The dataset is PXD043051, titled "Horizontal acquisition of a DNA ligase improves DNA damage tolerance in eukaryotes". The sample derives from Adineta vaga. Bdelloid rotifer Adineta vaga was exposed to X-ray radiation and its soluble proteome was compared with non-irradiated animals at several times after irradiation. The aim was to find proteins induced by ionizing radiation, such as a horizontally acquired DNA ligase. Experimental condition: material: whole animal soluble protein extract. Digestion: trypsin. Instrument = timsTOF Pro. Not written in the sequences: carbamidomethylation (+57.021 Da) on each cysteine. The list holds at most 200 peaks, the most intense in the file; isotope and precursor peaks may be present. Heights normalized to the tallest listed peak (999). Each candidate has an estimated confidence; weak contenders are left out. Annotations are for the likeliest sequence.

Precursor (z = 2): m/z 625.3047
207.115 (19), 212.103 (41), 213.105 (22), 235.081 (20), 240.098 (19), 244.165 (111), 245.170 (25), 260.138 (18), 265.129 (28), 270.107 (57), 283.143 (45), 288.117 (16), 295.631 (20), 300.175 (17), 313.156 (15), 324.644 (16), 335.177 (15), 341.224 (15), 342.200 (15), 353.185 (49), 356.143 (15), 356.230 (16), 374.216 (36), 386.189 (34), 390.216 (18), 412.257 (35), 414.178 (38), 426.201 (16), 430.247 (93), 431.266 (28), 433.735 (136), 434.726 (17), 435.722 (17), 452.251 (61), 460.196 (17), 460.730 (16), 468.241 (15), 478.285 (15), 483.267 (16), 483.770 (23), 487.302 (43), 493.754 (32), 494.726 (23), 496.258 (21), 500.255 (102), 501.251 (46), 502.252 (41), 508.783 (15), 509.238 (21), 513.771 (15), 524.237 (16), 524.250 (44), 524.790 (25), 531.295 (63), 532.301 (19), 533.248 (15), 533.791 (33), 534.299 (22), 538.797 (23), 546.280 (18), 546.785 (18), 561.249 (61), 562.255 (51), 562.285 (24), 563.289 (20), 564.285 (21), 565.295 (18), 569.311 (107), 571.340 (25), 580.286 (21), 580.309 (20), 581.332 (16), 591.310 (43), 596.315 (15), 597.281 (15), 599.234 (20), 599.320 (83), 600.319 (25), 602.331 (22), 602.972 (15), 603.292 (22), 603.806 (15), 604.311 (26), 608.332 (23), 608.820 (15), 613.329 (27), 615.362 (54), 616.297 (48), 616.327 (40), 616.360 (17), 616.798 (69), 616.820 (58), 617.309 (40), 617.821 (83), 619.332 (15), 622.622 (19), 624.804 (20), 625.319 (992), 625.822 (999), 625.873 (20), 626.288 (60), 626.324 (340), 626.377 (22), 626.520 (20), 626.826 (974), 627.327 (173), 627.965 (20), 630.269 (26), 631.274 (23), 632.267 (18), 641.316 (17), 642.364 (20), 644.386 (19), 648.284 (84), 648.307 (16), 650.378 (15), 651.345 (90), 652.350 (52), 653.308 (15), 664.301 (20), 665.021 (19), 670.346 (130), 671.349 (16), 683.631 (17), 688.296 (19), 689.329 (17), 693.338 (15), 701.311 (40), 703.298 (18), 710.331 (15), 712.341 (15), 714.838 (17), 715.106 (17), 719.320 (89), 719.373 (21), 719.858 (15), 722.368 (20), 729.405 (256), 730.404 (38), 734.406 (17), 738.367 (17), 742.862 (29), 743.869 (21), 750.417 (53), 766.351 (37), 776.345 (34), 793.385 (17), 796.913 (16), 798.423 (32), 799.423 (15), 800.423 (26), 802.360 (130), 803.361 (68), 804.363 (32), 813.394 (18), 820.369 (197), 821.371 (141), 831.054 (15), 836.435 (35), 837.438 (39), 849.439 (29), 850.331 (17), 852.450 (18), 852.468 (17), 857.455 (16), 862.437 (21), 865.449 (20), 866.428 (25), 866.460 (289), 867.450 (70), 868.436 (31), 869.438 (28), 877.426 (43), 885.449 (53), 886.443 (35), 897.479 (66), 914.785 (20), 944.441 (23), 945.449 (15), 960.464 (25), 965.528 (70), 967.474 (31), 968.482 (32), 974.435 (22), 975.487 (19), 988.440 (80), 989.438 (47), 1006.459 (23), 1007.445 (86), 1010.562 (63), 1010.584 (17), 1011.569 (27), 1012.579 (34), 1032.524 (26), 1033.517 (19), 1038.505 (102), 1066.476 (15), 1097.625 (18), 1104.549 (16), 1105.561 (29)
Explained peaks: y2 (244.165); y3 (430.247); y4 (531.295); y5 (602.331); y7 (836.435); y8 (967.474); y9 (1038.505); b2 (212.103); b3 (283.143); b4 (414.178); b5 (561.249); b6 (648.284); b7 (719.320); b8 (820.369); b9 (1006.459); b3-18 (265.129); b6-18 (630.269); b7-18 (701.311); b8-18 (802.360); b9-18 (988.440); a4 (386.189); precursor-18^2 (616.297); precursor-17^2 (616.798); y2 iso1 (245.170); y4 iso1 (532.301); b8-18 iso1 (803.361); b8-18 iso2 (804.363); b8 iso1 (821.371); y8 iso1 (968.482); b9-18 iso1 (989.438)
Hits:
#1 QT(-18.01)AMFSATWPK | 0.90
Mods: dehydration on T2 | Chemical formula: C58H84N14O15S | Theoretical neutral mass: 1248.5961 Da | Share of listed intensity explained: 18% | Backbone bonds with an ion: 8 of 10 | Residues the ladder does not order: Q1-T2, P10-K11